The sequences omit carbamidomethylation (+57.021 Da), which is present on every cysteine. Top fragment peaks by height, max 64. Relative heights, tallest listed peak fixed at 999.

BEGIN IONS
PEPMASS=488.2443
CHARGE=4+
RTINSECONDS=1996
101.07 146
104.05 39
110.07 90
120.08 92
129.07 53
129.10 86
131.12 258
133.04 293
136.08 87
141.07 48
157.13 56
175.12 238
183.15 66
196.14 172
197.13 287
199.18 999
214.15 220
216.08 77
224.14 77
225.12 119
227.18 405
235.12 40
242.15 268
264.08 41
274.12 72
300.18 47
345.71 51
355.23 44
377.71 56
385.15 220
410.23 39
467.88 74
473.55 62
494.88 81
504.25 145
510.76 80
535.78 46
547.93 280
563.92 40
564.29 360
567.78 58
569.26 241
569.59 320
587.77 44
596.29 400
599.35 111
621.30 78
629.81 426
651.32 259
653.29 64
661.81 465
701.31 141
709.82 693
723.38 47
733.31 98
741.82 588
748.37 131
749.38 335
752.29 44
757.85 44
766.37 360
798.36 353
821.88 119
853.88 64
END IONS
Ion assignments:
175.12	y1
377.71	y5^2
510.76	y7^2
567.78	y8^2
596.29	y9^2
661.81	y10^2
741.82	y11^2
494.88	y11^3
798.36	y12^2
227.18	b2
355.23	b3
345.71	y5-CH4SO^2
535.78	y8-CH4SO^2
564.29	y9-CH4SO^2
587.77	y9-NH3^2
629.81	y10-CH4SO^2
653.29	y10-NH3^2
709.82	y11-CH4SO^2
733.31	y11-NH3^2
766.37	y12-CH4SO^2
853.88	y13-NH3^2
199.18	a2
101.07	Imm-Q
104.05	Imm-M
110.07	Imm-H
133.04	Imm-C(cam)
136.08	Imm-Y
Top candidate: ILQLCMGNHELYM(ox)RR
Assignment confidence: almost certain
Modifications: oxidation on M13; Monoisotopic mass: 1948.9434 Da; Share of listed intensity explained: 58%; Bonds covered: 9 of 14; Observed mass: 1948.948 Da; Order not shown by the fragments: H9-E10, L11-R14

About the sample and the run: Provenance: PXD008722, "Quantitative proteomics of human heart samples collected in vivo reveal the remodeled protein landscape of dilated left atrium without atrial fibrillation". The biological source of the sample is Homo sapiens. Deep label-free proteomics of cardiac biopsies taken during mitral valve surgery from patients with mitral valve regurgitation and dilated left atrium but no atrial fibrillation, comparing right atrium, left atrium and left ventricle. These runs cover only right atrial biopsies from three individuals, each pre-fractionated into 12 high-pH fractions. Protein cleavage by trypsin. Instrument: Q Exactive, HCD.